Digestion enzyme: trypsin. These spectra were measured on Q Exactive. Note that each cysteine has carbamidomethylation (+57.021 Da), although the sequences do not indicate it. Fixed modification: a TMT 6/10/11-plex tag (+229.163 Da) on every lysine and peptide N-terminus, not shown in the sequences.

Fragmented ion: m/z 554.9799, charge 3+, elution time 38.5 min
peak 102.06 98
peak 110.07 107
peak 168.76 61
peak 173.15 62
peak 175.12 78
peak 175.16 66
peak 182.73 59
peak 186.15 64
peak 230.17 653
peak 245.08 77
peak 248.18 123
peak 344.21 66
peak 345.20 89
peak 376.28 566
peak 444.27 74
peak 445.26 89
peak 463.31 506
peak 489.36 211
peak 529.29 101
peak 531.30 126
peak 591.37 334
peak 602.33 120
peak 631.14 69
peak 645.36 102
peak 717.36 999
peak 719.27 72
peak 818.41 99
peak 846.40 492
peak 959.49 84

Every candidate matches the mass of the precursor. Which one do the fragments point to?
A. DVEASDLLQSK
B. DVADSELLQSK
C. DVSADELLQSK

C (DVSADELLQSK). Ion matches (b and y): 7 for A, 8 for B and 10 for C.

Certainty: near certain
Matched peaks: 102.06 is imm. E | 230.17 is tag ion | 245.08 is int DE | 344.21 is y(4)-NH3++ | 345.20 is b(1) | 376.28 is y(1) | 444.27 is b(2) | 463.31 is y(2) | 531.30 is b(3) | 591.37 is y(3) | 602.33 is b(4) | 717.36 is b(5) | 818.41 is a(6) | 846.40 is b(6) | 959.49 is b(7)